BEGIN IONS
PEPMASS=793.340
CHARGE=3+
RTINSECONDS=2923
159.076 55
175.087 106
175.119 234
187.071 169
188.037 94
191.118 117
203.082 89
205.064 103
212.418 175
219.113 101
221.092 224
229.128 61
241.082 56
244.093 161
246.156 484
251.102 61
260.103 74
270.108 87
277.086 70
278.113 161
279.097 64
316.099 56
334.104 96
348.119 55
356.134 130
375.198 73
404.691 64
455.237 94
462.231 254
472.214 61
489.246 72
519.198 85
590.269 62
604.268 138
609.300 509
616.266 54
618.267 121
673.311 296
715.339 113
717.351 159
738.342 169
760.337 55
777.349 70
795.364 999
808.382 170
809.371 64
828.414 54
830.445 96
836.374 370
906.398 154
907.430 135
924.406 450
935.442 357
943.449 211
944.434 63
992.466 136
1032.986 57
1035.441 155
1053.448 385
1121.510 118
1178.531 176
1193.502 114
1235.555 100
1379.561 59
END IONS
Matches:
#1 AFVHW(diox)YVGEGM(ox)EEGEFSEAR 0.90
Modifications: dioxidation on W5 and oxidation on M11
Elemental formula: C105H144N26O36S
Share of listed intensity explained: 71%
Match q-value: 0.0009
Observed mass: 2376.998 Da
What each peak is:
175.119: y1+
246.156: y2+
375.198: y3+
462.231: y4+
609.300: y5+
738.342: y6+
795.364: y7+
924.406: y8+
1053.448: y9+
219.113: b2+
455.237: b4+
673.311: b5+
836.374: b6+
935.442: b7+
992.466: b8+
1121.510: b9+
1178.531: b10+
229.128: y2-NH3+
777.349: y7-H2O+
906.398: y8-H2O+
1035.441: y9-H2O+
1193.502: y11-CH4SO+
191.118: a2+
808.382: a6+
159.076: internal-GE-CO
187.071: internal-GE
205.064: internal-GM(ox)
244.093: internal-GEG
277.086: internal-M(ox)E
316.099: internal-EGM(ox)-H2O
334.104: internal-EGM(ox)
356.134: internal-HW(diox)
519.198: internal-HW(diox)Y
618.267: internal-VHW(diox)Y

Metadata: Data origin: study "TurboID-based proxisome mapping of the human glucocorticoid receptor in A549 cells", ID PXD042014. Sample source (organism): Homo sapiens. Recorded for this sample: strain: A549; material: cells; extract: streptavidin pull-down of biotinylated proteins. The digesting enzyme was trypsin. Tandem mass spectra were obtained on Q Exactive HF by means of HCD fragmentation.